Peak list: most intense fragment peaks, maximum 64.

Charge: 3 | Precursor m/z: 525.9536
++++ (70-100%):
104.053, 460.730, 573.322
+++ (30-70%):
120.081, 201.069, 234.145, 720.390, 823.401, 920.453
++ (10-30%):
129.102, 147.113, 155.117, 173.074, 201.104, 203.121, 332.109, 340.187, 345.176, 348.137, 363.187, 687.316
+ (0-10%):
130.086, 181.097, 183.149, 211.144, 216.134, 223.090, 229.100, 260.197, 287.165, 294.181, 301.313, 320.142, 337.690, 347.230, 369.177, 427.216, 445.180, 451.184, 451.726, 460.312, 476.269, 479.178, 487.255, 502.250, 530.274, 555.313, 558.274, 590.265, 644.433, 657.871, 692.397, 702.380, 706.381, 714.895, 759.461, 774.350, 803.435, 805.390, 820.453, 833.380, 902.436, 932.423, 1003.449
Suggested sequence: FNQRGVDDALLSLK
Assignment confidence: 90%
Not ruled out: none close
Modifications: none; Theoretical neutral mass: 1574.8417 Da; Mass error: -1.7 ppm; Matched intensity: 15%; Backbone bonds with an ion: 9 of 13; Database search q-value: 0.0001; Neutral mass: 1574.839 Da; Order taken from the database: Q3-D7
Explained peaks: 147.113 [y1] | 260.197 [y2] | 347.230 [y3] | 460.312 [y4] | 644.433 [y6] | 759.461 [y7] | 657.871 [y12^2+] | 714.895 [y13^2+] | 932.423 [b8] | 1003.449 [b9] | 129.102 [y1-H2O] | 130.086 [y1-NH3] | 120.081 [imm F]
Likely interfering peptide: MPCFPIESK, 2+, precursor 526.25. Ions: 229.100 [b2] | 234.145 [y2] | 332.109 [b3] | 363.187 [y3] | 476.269 [y4] | 479.178 [b4] | 573.322 [y5] | 720.390 [y6] | 823.401 [y7] | 920.453 [y8]

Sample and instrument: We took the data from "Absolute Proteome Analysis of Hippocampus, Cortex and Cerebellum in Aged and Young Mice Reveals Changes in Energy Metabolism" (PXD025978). The sample was sourced from Mus musculus. Recorded for this sample: strain: C57BL/10J; extract: SDS lysate, MED FASP LysC and trypsin digest. The sample was digested using trypsin. The instrument was Q Exactive HF, and the fragmentation method was HCD.